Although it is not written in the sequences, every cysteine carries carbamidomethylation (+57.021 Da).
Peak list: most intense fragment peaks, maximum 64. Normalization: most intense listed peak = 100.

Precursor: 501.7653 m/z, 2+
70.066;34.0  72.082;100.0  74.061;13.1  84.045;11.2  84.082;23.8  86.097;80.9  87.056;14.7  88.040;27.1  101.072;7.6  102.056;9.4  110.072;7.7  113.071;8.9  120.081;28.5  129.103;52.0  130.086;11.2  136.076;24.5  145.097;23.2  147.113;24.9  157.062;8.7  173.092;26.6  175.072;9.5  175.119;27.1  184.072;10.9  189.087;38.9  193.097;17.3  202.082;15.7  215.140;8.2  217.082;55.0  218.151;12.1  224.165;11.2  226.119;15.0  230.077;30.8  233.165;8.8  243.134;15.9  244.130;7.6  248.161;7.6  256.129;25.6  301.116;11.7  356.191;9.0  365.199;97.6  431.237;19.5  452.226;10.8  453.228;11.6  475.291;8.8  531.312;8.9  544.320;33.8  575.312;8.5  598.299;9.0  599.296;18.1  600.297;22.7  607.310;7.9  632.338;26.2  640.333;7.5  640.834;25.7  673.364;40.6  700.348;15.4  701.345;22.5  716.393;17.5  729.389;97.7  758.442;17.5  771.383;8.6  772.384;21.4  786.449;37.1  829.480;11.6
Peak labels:
* 175.119 = y1 +R
* 431.237 = y3 +QQ
* 544.320 = y4 +I
* 673.364 = y5 +E
* 786.449 = y6 +L
* 217.082 = b2 +SE
* 700.348 = b6
* 189.087 = a2
* 84.045 = immonium E-H2O
* 86.097 = immonium L/I
* 101.072 = immonium Q
* 102.056 = immonium E
Candidate: SELEIQQR
Probability correct: 95%
Modifications: none
Bonds covered: 6 of 7
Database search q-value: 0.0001
Protein match: Transcriptional regulatory protein TOD6 (TOD6, P34219)
Protein's organism: Saccharomyces cerevisiae
Order taken from the database: S1-E2

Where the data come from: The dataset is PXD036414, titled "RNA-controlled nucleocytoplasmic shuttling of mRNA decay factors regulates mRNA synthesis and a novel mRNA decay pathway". Organism(s): Saccharomyces cerevisiae. Sample conditions: treatment: anti-FLAG pull-down (bait Xrn1-FLAG); extract: SDS-PAGE in-gel tryptic digest. Peptides were produced with trypsin as the protease. Instrument used: Q Exactive. Fragmentation used: HCD.